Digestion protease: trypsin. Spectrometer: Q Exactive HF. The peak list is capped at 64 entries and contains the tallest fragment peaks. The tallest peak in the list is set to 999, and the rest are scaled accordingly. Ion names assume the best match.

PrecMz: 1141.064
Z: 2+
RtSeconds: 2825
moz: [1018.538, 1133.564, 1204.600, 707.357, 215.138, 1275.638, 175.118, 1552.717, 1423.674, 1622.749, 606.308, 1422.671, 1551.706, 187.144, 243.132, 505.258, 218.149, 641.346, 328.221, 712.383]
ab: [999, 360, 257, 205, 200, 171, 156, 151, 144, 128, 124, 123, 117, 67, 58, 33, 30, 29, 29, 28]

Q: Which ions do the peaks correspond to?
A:
187.144: a2
215.138: b2
218.149: y2
243.132: internal LE
328.221: b3
505.258: y5
606.308: y6
641.346: b6-H2O
707.357: y7
712.383: b7-H2O
1018.538: y10
1133.564: y11
1204.600: y12
1275.638: y13
1422.671: y14
1423.674: y14 M+1
1551.706: y15
1552.717: y15 M+1
1622.749: y16

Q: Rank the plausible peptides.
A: TLLETTAQ(+0.98)M(+15.99)AADPTLTTSAQ(+0.98)AK (very likely, 90%); TLLETTAQM(+15.99)AADPTLTTSAQ(+0.98)AK picked at isotope +1 (long shot, 5%)
The 1 Da shift has two readings: isotope or deamidation.

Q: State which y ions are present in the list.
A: y2, y5, y6, y7, y10, y11, y12, y13, y14, y15 and y16.